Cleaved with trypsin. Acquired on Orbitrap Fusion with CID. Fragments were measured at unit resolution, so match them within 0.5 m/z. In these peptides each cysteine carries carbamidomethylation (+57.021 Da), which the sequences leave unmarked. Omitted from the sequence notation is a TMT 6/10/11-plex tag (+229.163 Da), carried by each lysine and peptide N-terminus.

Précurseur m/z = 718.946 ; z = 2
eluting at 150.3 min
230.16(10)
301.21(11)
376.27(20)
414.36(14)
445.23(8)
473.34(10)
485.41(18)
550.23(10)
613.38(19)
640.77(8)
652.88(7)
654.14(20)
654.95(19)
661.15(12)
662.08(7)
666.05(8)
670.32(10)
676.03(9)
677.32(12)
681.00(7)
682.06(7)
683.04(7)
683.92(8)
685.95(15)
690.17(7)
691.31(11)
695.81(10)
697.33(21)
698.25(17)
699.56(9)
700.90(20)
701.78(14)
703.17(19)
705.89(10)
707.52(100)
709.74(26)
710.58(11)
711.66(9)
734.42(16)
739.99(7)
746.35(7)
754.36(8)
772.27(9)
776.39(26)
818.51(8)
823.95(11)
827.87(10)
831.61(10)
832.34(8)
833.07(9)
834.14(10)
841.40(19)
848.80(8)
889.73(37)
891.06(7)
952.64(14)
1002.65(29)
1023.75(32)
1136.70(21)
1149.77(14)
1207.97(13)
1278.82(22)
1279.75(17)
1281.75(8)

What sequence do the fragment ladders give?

Converting the precursor at m/z 718.946 (2+) to neutral mass gives 1435.877 Da.

y ions in order from the C-terminus, measured from water plus a proton (19.018):
y(n) 952.64: +933.62 = a stretch of undetermined residues
y(n) 1023.75: +71.11 = A
y(n) 1136.70: +112.95 = L/I
How far from the last y ion to MH+? 300.18 = A with the terminal +229.16

We read the b series from the N-terminus, starting from a proton (1.007):
b1 301.21: +300.20 = A with the terminal +229.16
b2 414.36: +113.15 = L/I
b3 485.41: +71.05 = A
b4 613.38: +127.97 = Q
b5 776.39: +163.01 = Y
b6 889.73: +113.34 = L/I
b7 1002.65: +112.92 = L/I
b8 1149.77: +147.12 = F
The whole peptide (MH+ - H2O) lies 269.10 above the last b ion, matching a gap that could be L/I + R

Putting the steps together: ALAQYLLF[269.10]. This is not a full sequence. I and L are not distinguished.

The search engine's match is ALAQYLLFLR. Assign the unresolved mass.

The gap of 269.10 is LR, calculated 269.185.
The whole peptide comes to 1435.875 Da, against 1435.877 measured.

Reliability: confident, 99%
Peak labels:
- b1, 301.21
- b2, 414.36
- b3, 485.41
- b4, 613.38
- b5, 776.39
- b6, 889.73
- y7, 952.64
- b7, 1002.65
- y8, 1023.75
- y9, 1136.70
- b8, 1149.77